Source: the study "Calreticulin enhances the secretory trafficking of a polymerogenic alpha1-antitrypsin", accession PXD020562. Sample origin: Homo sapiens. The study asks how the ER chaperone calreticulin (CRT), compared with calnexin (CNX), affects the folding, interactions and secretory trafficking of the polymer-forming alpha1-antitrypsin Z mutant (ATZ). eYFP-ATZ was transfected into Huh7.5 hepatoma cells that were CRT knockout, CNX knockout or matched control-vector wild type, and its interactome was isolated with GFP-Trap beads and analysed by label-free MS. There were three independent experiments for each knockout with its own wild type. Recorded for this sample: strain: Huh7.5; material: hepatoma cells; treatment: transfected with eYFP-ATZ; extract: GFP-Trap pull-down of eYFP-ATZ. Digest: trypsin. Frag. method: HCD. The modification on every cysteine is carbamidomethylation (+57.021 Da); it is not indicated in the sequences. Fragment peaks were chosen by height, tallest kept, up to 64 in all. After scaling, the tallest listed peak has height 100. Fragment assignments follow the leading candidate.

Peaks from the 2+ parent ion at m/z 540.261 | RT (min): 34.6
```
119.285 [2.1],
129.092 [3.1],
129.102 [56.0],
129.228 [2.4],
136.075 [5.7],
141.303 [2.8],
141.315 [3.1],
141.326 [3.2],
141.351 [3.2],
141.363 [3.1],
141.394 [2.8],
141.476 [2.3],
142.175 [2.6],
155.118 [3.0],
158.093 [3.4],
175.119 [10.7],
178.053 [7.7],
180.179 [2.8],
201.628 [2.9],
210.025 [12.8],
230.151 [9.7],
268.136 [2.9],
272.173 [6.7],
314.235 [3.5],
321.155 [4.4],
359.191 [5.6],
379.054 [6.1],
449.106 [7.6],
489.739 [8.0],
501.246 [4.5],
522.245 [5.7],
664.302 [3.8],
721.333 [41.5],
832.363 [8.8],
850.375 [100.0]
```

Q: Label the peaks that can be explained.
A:
y6 850.375
y5 721.333
y1 175.119
b2 230.151
y6-H2O 832.363
y7 2+ 489.739
immonium Y 136.075
b3 359.191
y3 501.246
y2-NH3 321.155
y4 664.302
y1-NH3 158.093

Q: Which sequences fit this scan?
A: TKEGYYYR 99%

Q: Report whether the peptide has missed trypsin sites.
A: 1, after K2.

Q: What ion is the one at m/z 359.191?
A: You are looking at b3 at m/z 359.191, which corresponds to the first 3 residues (TKE), charge 1+.

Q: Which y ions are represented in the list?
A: y1, y3, y4, y5, y6 and y7.

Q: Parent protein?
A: Asparagine synthetase [glutamine-hydrolyzing] (ASNS, P08243), residues 512 to 519.